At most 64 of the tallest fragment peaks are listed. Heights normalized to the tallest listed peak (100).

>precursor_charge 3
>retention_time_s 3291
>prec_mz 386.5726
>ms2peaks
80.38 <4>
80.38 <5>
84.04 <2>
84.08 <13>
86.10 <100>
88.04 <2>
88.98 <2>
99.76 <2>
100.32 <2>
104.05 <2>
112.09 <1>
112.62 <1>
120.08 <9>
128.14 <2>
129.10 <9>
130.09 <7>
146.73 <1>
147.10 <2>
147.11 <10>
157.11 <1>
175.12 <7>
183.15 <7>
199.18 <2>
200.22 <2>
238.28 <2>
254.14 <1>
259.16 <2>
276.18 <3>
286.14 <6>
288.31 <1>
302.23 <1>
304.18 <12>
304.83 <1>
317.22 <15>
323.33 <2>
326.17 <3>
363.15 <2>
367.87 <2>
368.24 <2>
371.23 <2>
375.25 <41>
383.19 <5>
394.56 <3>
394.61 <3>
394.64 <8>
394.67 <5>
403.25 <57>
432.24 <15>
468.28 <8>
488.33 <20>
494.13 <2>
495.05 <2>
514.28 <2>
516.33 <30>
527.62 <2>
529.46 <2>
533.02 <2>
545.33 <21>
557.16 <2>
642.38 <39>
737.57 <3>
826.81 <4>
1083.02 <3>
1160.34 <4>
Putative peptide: RFVLPLDGLK
Match probability: 99%
Monoisotopic mass: 1156.6968 Da; Precursor mass error: -0.7 ppm; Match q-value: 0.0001; Measured neutral mass: 1156.696 Da; Residues the ladder does not order: R1-F2, G8-L9
Peak annotations:
y1: 147.11
y3: 317.22
y4: 432.24
y5: 545.33
y6: 642.38
b2: 304.18
b3: 403.25
b4: 516.33
y1-H2O: 129.10
y1-NH3: 130.09
a2: 276.18
a3: 375.25
a4: 488.33
int(LDG): 286.14
int(PLD): 326.17
int(PLDG): 383.19
imm(K-NH3): 84.08
imm(L/I): 86.10
imm(D): 88.04
imm(R-NH3): 112.09
imm(F): 120.08

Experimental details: In terms of species, the sample is from Schistosoma mansoni. Conditions of this sample: material: esophageal fragment; time: adult, 45 days after mouse infection. Protease used: trypsin.